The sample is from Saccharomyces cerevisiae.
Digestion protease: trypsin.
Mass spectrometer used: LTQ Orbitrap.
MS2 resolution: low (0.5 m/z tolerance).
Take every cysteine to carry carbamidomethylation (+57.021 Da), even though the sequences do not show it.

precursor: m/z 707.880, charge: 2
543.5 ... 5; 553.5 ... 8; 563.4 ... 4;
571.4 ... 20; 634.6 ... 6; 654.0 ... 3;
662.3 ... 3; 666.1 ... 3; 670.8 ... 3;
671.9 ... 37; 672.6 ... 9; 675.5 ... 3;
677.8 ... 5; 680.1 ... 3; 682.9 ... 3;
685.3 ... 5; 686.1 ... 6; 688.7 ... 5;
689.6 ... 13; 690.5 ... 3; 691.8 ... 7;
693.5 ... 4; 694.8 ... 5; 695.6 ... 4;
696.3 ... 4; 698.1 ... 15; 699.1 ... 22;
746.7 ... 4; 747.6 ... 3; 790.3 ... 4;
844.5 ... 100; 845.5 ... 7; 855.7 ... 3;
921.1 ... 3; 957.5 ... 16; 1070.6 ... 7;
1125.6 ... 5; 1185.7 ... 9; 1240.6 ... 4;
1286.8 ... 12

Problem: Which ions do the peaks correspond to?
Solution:
m/z 563.4: y5
m/z 844.5: y8
m/z 957.5: y9
m/z 1070.6: y10
m/z 1185.7: y11
m/z 1286.8: y12
m/z 571.4: b5
m/z 1125.6: b11
m/z 1240.6: b12
m/z 553.5: b5-H2O
m/z 543.5: a5
m/z 699.1: prec-H2O++
m/z 845.5: y8 isotope

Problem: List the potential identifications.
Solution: KTDIIPIASGEDR, 0.99

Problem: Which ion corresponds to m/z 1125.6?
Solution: That peak, m/z 1125.6, is b11: the first 11 residues (KTDIIPIASGE), charge 1+.